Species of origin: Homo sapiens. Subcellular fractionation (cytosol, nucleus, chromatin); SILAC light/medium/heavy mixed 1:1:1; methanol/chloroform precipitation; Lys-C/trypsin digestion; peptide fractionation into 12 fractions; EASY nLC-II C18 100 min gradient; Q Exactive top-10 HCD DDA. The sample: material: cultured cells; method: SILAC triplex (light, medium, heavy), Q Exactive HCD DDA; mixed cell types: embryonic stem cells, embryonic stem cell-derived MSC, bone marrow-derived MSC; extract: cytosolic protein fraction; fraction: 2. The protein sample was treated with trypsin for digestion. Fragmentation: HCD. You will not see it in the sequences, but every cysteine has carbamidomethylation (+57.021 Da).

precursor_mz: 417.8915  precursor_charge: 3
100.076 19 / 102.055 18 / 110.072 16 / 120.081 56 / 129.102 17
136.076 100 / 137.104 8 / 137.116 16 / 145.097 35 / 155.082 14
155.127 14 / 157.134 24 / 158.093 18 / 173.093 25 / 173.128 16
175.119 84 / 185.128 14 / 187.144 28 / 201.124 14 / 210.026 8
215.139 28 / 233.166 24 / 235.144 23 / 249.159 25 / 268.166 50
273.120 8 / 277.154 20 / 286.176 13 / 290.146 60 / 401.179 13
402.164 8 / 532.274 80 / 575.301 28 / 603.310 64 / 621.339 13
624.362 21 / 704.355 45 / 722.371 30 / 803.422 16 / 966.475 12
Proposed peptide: ATLYVTAIEDR - 99%
Calculated monoisotopic mass: 1250.6507 Da
Precursor error: +1.6 ppm
Matched intensity: 73%
Cleavages seen: 8 of 10
Precursor neutral mass: 1250.653 Da
Residues the ladder does not order: A1-T2, I8-E9
Ions assigned: 102.055 -> Imm-E, 136.076 -> Imm-Y, 145.097 -> a2, 155.082 -> b2-H2O, 157.134 -> AI-CO internal, 158.093 -> y1-NH3, 173.093 -> b2, 173.128 -> VT-CO internal, 175.119 -> y1, 185.128 -> AI internal, 187.144 -> TL-CO internal, 201.124 -> VT internal, 215.139 -> TL internal, 249.159 -> LY-CO internal, 268.166 -> b3-H2O, 273.120 -> y2-NH3, 277.154 -> LY internal, 286.176 -> b3, 290.146 -> y2, 401.179 -> y3-H2O, 402.164 -> y3-NH3, 532.274 -> y4, 603.310 -> y5, 704.355 -> y6, 803.422 -> y7